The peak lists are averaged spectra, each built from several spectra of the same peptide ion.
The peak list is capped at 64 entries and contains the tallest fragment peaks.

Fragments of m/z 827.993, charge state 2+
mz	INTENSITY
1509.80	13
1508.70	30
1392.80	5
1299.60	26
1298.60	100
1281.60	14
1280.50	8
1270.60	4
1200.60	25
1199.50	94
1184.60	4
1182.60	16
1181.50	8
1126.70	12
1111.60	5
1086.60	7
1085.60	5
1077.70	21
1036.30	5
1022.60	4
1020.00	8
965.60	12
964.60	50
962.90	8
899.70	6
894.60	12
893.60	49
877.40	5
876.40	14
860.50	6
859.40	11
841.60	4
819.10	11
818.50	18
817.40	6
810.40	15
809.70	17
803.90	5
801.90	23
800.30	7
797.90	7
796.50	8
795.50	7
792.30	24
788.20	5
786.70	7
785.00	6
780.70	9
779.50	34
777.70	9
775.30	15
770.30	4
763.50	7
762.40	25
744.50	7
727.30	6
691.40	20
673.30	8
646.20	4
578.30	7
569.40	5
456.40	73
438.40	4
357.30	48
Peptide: VYSDLLANPLIVPLK
Conf.: almost certain
Alternatives: none close
Modified residues: none
Theoretical neutral mass: 1653.9705 Da
Explained intensity: 68%
From protein: Ribosome biogenesis protein erb1 (erb1, O74399)
Marked peaks:
* 357.30 = y3
* 456.40 = y4
* 569.40 = y5
* 578.30 = b5
* 673.30 = b6-H2O
* 691.40 = b6
* 744.50 = b7-H2O
* 762.40 = b7
* 763.50 = b7 M+1
* 779.50 = y7
* 819.10 = p-H2O^2
* 859.40 = b8-NH3
* 860.50 = b8-NH3 M+1
* 876.40 = b8
* 877.40 = b8 M+1
* 893.60 = y8
* 894.60 = y8 M+1
* 964.60 = y9
* 965.60 = y9 M+1
* 1077.70 = y10
* 1086.60 = b10
* 1182.60 = b11-NH3
* 1199.50 = b11
* 1200.60 = b11 M+1
* 1281.60 = b12-NH3
* 1298.60 = b12
* 1299.60 = b12 M+1
* 1392.80 = y13

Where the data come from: Species: Schizosaccharomyces pombe. The technique used to fragment the peptides was CID. Expect fragment mass errors of up to 0.5 m/z.